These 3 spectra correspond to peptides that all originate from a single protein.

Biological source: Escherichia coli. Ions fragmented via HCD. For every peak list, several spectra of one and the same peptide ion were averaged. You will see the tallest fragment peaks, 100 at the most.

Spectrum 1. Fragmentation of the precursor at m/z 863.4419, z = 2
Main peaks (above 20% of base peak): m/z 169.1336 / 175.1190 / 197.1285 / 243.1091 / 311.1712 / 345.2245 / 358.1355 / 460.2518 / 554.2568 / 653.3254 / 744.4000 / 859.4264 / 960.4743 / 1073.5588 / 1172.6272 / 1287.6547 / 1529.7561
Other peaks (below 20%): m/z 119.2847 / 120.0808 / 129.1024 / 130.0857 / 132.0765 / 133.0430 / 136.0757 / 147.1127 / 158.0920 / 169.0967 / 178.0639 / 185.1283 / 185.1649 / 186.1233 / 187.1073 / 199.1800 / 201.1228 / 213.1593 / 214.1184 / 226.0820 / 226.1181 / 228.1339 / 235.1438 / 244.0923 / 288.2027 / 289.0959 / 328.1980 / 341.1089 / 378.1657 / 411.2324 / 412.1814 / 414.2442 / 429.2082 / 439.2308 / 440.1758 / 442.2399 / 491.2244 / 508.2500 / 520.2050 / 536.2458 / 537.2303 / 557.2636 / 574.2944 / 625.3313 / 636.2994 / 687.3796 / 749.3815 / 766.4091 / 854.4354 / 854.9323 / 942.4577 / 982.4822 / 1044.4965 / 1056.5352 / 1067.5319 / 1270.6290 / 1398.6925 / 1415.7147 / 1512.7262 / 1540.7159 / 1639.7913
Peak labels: 158.0920 [y1-NH3], 169.1336 [a2], 175.1190 [y1], 185.1649 [internal VI-CO], 186.1233 [internal VN-CO], 197.1285 [b2], 213.1593 [internal VI], 214.1184 [internal VN], 228.1339 [internal LN], 243.1091 [internal NQ], 244.0923 [internal QD], 288.2027 [y2], 311.1712 [b3], 328.1980 [y3-NH3], 345.2245 [y3], 358.1355 [internal NQD], 411.2324 [a4], 439.2308 [b4], 442.2399 [y4-H2O], 460.2518 [y4], 536.2458 [b5-H2O], 537.2303 [b5-NH3], 554.2568 [b5], 557.2636 [y5-NH3], 574.2944 [y5], 625.3313 [a6], 636.2994 [b6-NH3], 653.3254 [b6], 687.3796 [y6], 744.4000 [y7], 749.3815 [b7-NH3], 766.4091 [b7], 854.4354 [precursor-H2O(2+)], 854.9323 [precursor-NH3(2+)], 859.4264 [y8], 942.4577 [y9-H2O], 960.4743 [y9], 982.4822 [b9], 1056.5352 [y10-NH3], 1073.5588 [y10], 1172.6272 [y11], 1270.6290 [y12-NH3], 1287.6547 [y12], 1398.6925 [y13-NH3], 1415.7147 [y13], 1512.7262 [y14-NH3], 1529.7561 [y14]
Putative peptide: PVNQDVITDGLNN[+0.9840]GIR [secure]

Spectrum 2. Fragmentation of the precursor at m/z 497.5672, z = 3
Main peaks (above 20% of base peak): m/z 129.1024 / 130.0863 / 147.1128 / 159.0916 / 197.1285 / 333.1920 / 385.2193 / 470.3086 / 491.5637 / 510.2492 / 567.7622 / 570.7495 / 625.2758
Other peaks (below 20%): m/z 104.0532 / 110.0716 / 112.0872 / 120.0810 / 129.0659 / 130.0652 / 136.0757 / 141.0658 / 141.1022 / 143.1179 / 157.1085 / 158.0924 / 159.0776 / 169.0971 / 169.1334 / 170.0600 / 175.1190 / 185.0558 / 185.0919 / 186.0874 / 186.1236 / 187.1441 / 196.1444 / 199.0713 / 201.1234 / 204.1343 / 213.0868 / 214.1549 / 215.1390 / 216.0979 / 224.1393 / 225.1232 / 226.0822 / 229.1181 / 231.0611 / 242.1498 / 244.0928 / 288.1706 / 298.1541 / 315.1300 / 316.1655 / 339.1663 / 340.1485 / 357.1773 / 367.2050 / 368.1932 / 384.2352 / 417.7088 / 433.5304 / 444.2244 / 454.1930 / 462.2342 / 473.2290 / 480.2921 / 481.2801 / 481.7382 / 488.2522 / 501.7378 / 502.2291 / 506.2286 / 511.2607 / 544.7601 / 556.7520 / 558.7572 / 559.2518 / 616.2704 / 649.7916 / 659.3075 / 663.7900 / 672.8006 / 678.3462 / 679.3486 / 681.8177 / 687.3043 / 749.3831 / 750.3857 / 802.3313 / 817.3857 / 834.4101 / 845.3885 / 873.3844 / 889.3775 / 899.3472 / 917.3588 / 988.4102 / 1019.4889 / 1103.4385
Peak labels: 112.0872 [imm(R-NH3)], 129.1024 [y1-H2O], 130.0863 [y1-NH3], 147.1128 [y1], 158.0924 [internal GQ-CO], 159.0916 [imm(W)], 186.0874 [internal GQ], 201.1234 [internal LD-CO], 214.1549 [a2], 216.0979 [internal QS], 224.1393 [b2-H2O], 225.1232 [b2-NH3], 229.1181 [internal LD], 231.0611 [internal DN[+0.9840]], 242.1498 [b2], 316.1655 [y2-NH3], 333.1920 [y2], 339.1663 [b3-H2O], 340.1485 [b3-NH3], 357.1773 [b3], 417.7088 [y6(2+)], 444.2244 [y3-H2O], 454.1930 [b4-H2O], 462.2342 [y3], 473.2290 [y7-NH3(2+)], 481.7382 [y7(2+)], 491.5637 [precursor-H2O(3+)], 501.7378 [y8-NH3(2+)], 502.2291 [internal SREE], 506.2286 [b9-H2O(2+)], 510.2492 [y8(2+)], 558.7572 [y9-H2O(2+)], 559.2518 [y9-NH3(2+)], 567.7622 [y9(2+)], 570.7495 [b10-H2O(2+)], 616.2704 [y10-H2O(2+)], 625.2758 [y10(2+)], 663.7900 [b11-H2O(2+)], 672.8006 [b11(2+)], 681.8177 [y11(2+)], 817.3857 [y6-NH3], 834.4101 [y6], 1019.4889 [y8]
Putative peptide: QLDN[+0.9840]GQSREEWK [secure]

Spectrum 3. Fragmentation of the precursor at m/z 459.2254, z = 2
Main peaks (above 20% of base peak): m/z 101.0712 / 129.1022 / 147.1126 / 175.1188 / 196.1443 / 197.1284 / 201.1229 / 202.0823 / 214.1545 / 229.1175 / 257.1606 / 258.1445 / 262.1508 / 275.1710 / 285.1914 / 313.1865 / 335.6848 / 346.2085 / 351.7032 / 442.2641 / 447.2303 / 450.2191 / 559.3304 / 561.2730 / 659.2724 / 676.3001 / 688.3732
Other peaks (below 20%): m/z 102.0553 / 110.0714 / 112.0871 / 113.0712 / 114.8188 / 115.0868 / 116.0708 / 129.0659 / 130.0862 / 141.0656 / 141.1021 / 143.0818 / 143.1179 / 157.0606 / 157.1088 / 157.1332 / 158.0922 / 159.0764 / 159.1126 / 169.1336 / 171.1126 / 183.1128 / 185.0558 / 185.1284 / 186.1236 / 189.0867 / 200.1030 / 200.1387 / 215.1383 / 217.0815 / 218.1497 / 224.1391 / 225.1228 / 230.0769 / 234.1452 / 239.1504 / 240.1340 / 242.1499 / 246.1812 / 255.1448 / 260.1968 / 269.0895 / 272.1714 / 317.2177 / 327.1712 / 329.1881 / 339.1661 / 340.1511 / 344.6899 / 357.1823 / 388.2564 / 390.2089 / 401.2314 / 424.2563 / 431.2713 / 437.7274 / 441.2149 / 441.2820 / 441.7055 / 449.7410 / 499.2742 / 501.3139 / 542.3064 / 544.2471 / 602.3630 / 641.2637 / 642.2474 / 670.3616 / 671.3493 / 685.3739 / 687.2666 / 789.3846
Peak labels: 101.0712 [a1], 112.0871 [imm(R-NH3)], 157.1088 [y1-H2O], 158.0922 [y1-NH3], 175.1188 [y1], 214.1545 [a2], 224.1391 [b2-H2O], 225.1228 [b2-NH3], 242.1499 [b2], 262.1508 [y2], 339.1661 [b3-H2O], 340.1511 [b3-NH3], 390.2089 [y3], 447.2303 [y4], 450.2191 [precursor-H2O(2+)], 544.2471 [y5-NH3], 561.2730 [y5], 659.2724 [y6-NH3], 676.3001 [y6], 789.3846 [y7]
Putative peptide: QLDNGQSR [secure]

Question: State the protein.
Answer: Aspartate-semialdehyde dehydrogenase (asd, P0A9Q9).

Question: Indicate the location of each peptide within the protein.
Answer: PVNQDVITDGLNNGIR (113-128), QLDNGQSR (233-240), QLDNGQSREEWK (233-244).

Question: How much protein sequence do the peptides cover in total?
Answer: 28/367 residues (8%).